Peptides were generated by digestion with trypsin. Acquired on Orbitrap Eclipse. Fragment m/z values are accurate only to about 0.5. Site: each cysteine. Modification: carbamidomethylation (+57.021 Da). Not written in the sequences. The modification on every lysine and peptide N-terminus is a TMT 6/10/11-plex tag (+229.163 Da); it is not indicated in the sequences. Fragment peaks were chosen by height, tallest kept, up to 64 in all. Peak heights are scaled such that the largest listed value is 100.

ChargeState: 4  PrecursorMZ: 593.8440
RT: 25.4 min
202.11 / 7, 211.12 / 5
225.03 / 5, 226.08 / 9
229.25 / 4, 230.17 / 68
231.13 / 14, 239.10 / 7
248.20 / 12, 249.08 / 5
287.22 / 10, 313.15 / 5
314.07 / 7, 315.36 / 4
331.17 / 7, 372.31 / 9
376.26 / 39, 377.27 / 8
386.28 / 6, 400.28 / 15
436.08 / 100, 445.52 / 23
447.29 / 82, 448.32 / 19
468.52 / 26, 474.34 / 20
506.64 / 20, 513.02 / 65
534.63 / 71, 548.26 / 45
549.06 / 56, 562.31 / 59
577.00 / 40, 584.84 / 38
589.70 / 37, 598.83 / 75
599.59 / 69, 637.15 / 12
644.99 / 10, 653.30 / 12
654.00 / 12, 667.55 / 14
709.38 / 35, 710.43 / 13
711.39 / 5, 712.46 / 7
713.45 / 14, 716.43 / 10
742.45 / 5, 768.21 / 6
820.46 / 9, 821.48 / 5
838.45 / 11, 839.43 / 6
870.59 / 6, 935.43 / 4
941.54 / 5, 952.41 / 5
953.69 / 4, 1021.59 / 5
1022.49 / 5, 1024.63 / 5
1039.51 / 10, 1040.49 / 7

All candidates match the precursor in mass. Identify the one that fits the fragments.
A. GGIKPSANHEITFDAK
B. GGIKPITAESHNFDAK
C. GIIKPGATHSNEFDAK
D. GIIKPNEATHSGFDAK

GIIKPGATHSNEFDAK (C).

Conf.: near certain, 99%
Annotation: {"376.26": "y1", "447.29": "y2", "562.31": "y3", "709.38": "y4", "838.45": "y5", "952.41": "y6", "1039.51": "y7", "287.22": "b1", "400.28": "b2", "870.59": "b4", "436.08": "b4++", "1024.63": "b6", "513.02": "b6++", "548.26": "b7++", "598.83": "b8++", "667.55": "b9++", "445.52": "b9+++", "474.34": "b10+++", "820.46": "y5-H2O", "935.43": "y6-NH3", "1021.59": "y7-H2O", "1022.49": "y7-NH3", "372.31": "a2", "589.70": "precursor-H2O++++", "377.27": "y1 M+1", "448.32": "y2 M+1", "710.43": "y4 M+1", "839.43": "y5 M+1", "1040.49": "y7 M+1"}